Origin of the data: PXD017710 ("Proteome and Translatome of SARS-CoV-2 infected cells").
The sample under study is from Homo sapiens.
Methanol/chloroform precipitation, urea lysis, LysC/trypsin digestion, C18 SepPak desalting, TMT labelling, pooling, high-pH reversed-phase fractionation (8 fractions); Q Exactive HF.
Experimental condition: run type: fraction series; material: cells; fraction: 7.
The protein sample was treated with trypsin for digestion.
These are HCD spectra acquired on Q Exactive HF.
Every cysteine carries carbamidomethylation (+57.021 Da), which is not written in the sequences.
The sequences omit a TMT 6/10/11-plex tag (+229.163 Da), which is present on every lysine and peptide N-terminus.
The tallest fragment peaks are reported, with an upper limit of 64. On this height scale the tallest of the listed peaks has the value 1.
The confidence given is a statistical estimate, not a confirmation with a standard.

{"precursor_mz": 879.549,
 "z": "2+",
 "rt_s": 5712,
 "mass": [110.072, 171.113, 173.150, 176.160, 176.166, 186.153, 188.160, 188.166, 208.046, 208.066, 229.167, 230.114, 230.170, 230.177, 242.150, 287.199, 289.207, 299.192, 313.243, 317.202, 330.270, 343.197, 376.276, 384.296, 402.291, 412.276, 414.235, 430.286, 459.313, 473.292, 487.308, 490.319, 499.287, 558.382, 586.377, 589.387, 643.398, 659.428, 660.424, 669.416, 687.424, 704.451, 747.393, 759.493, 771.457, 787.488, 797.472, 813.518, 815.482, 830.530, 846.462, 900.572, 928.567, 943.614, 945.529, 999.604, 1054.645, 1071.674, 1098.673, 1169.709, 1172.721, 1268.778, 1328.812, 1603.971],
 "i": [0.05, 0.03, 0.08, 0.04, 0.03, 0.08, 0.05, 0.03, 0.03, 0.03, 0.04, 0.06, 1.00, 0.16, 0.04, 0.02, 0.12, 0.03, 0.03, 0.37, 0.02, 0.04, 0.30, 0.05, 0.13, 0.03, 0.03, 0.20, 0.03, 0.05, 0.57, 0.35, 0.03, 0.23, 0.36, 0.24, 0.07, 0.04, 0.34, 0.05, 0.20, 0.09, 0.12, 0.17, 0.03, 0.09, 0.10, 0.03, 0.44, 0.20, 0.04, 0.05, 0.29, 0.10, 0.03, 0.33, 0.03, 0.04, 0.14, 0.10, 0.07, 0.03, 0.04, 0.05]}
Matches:
- SLGVTQLAVAVNK (0.99)
Modified residues: only the fixed ones
Calculated mass: 1757.0817 Da
Explained intensity: 85%
Backbone bonds with an ion: 12 of 12
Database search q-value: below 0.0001
Order not shown by the fragments: none
Peak identities: [(376.28, "y1"), (490.32, "y2"), (589.39, "y3"), (660.42, "y4"), (759.49, "y5"), (830.53, "y6"), (943.61, "y7"), (1071.67, "y8"), (1172.72, "y9"), (1328.81, "y11"), (317.20, "b1"), (430.29, "b2"), (487.31, "b3"), (586.38, "b4"), (687.42, "b5"), (815.48, "b6"), (928.57, "b7"), (999.60, "b8"), (1098.67, "b9"), (1169.71, "b10"), (1268.78, "b11"), (473.29, "y2-NH3"), (643.40, "y4-NH3"), (1054.65, "y8-NH3"), (412.28, "b2-H2O"), (669.42, "b5-H2O"), (797.47, "b6-H2O"), (289.21, "a1"), (402.29, "a2"), (459.31, "a3"), (558.38, "a4"), (659.43, "a5"), (787.49, "a6"), (900.57, "a7"), (171.11, "int. LG"), (230.11, "int. TQ"), (242.15, "int. QL"), (343.20, "int. TQL"), (414.24, "int. TQLA"), (230.17, "intact tag")]